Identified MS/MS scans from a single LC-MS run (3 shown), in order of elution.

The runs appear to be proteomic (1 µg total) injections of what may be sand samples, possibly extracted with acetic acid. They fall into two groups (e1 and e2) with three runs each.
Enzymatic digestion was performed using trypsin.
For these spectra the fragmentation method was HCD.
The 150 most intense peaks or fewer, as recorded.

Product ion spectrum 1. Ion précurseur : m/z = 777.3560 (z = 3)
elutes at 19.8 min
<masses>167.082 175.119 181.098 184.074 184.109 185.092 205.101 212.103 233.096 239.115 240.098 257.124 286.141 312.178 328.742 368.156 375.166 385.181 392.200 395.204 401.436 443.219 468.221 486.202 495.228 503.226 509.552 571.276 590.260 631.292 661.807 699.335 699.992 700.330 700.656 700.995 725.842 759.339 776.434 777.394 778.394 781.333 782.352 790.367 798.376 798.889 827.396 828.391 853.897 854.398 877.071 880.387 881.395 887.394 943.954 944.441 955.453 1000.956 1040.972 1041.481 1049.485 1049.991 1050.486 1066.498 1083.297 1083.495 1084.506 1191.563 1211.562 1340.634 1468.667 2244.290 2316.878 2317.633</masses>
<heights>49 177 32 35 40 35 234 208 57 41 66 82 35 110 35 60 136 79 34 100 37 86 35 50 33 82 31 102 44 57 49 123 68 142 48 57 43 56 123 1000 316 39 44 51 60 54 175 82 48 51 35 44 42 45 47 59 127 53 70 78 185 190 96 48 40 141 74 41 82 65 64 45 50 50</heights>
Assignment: TMPNYQQQQQQQQQQMHR
Confidence in the match: 99%
Formula: C94H148N34O32S2
Cleavages seen: 11 of 17
Fragment annotation:
y1 175.119
int(PN-CO) 184.109
a2 205.101
int(PN) 212.103
b2 233.096
int(QQ) 257.124
y4(2+) 286.141
y2 312.178
int(PNY) 375.166
int(QQQ) 385.181
y3 443.219
int(PNYQ) 503.226
y4 571.276
y10-NH3(2+) 661.807
y5 699.335
y16(3+) 699.992
y16(3+) 13C 700.330
y11-NH3(2+) 725.842
int(PNYQQQ) 759.339
y12(2+) 798.376
y6 827.396
y13-NH3(2+) 853.897
y13-NH3(2+) 13C 854.398
y7 955.453
y15(2+) 1000.956
y16-NH3(2+) 1040.972
y16-NH3(2+) 13C 1041.481
y16(2+) 1049.485
y16(2+) 13C 1049.991
y16(2+) 13C2 1050.486
y8-NH3 1066.498
y9 1211.562

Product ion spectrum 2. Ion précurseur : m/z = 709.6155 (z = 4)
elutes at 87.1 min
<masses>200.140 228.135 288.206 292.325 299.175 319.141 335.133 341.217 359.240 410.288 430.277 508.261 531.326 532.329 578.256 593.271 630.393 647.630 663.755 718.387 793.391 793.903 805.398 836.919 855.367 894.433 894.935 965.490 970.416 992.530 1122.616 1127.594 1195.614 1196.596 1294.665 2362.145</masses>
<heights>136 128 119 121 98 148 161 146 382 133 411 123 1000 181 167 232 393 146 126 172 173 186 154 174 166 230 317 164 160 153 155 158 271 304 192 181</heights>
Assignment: YNGFLINLIDSPGHVDFSSEVTAALR
Confidence in the match: 90%
Formula: C128H195N33O40
Cleavages seen: 9 of 25
Fragment annotation:
int(IN-CO) 200.140
int(IN) 228.135
y2 288.206
int(NGF) 319.141
b3 335.133
int(LIN) 341.217
y3 359.240
y4 430.277
y5 531.326
y5 13C 532.329
b5-NH3 578.256
y6 630.393
y16(2+) 836.919
y17(2+) 894.433
y17(2+) 13C 894.935
y12 1294.665

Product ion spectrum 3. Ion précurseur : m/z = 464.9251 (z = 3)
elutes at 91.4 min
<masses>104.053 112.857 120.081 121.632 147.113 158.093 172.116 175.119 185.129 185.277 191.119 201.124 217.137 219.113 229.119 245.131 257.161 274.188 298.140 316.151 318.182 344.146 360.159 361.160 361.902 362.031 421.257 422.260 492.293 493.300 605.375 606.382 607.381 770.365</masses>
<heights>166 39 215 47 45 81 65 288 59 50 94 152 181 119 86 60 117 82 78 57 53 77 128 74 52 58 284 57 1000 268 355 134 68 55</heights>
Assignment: MLDLDSLIAFVR
Confidence in the match: 99%
Formula: C63H105N15O18S
Cleavages seen: 7 of 11
Fragment annotation:
immonium M 104.053
immonium F 120.081
y1-NH3 158.093
y1 175.119
int(IA) 185.129
int(AF-CO) 191.119
int(SL) 201.124
a2 217.137
int(AF) 219.113
int(LD) 229.119
b2 245.131
y2-NH3 257.161
y2 274.188
int(LDS-H2O) 298.140
int(LDS) 316.151
int(AFV) 318.182
int(DLD) 344.146
b3 360.159
y3 421.257
y3 13C 422.260
y4 492.293
y4 13C 493.300
y5 605.375
y5 13C 606.382
y5 13C2 607.381